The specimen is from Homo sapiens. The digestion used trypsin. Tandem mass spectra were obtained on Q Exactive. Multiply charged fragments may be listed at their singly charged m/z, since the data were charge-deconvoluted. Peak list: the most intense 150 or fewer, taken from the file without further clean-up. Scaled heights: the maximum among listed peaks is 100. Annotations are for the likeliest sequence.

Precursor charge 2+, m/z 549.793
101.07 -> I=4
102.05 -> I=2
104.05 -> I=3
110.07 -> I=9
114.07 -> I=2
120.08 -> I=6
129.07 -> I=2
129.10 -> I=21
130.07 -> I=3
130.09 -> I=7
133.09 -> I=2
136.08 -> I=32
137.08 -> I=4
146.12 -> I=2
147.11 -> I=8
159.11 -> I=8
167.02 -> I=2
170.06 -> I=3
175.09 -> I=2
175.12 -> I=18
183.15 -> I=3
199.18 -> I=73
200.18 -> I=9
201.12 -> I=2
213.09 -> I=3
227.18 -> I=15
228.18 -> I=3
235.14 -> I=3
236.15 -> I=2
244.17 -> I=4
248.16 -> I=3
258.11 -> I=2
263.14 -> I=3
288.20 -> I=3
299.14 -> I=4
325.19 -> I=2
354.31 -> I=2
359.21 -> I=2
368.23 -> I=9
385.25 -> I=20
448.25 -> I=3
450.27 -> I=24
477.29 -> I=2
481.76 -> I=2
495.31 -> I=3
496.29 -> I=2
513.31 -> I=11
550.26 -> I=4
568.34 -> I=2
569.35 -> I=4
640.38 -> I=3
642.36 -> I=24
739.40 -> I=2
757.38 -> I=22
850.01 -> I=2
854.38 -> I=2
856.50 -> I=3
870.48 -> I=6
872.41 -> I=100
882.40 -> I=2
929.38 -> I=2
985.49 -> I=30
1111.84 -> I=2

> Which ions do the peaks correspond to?
y(1) +R 175.12 | y(2) +L 288.20 | y(3) +P 385.25 | y(4) +Q 513.31 | y(5) +E 642.36 | y(6) +D 757.38 | y(7) +D 872.41 | y(8) +L 985.49 | b(2) +LL 227.18 | y(3)-17 368.23 | y(4)-17 496.29 | a(2) 199.18 | internal EQ 258.11 | imm. Q 101.07 | imm. E 102.05 | a(2) 13C 200.18 | b(2) 13C 228.18

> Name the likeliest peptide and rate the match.
LLDDEQPLR, probability 0.99

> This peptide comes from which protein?
Ras association domain-containing protein 1 (RASSF1, Q9NS23), residues 263 to 271.

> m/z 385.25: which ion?
m/z 385.25 = y(3); the last 3 residues (PLR), charge 1+.

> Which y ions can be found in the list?
y1, y2, y3, y4, y5, y6, y7 and y8.